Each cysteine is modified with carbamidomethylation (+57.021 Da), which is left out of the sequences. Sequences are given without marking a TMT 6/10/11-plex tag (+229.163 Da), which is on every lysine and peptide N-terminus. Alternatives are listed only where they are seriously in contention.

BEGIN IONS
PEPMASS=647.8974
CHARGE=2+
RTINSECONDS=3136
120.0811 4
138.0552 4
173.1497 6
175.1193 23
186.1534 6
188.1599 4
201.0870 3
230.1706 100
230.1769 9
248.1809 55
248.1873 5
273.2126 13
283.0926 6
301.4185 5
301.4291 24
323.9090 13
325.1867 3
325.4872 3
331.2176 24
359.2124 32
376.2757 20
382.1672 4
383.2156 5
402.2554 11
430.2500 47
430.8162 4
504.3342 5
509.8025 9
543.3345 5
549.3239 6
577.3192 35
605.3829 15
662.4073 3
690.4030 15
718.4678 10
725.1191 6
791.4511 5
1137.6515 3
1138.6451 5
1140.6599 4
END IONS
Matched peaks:
tag ion: 230.1706
b2: 430.2500
b3: 577.3192
b1: 359.2124
a1: 331.2176
y1: 376.2757
y3: 605.3829
b4: 690.4030
a2: 402.2554
y4: 718.4678
a3: 549.3239
y2: 504.3342
b5: 791.4511
immonium F: 120.0811
a4: 662.4073
Leading candidate: EAFLTQK 80%; or EAFITQK 10%
These differ only by I and L, which have the same mass.
Precursor neutral mass: 1293.780 Da

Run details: Sample from Mus musculus. Experimental condition: run type: fraction series; material: hippocampus; time: 12 months of age; extract: RIPA-insoluble fraction (8 M urea, 2% SDS); tmt mix: wild type and N40K transgenic; fraction: 15. The sample was digested using trypsin. These are HCD spectra acquired on Q Exactive HF.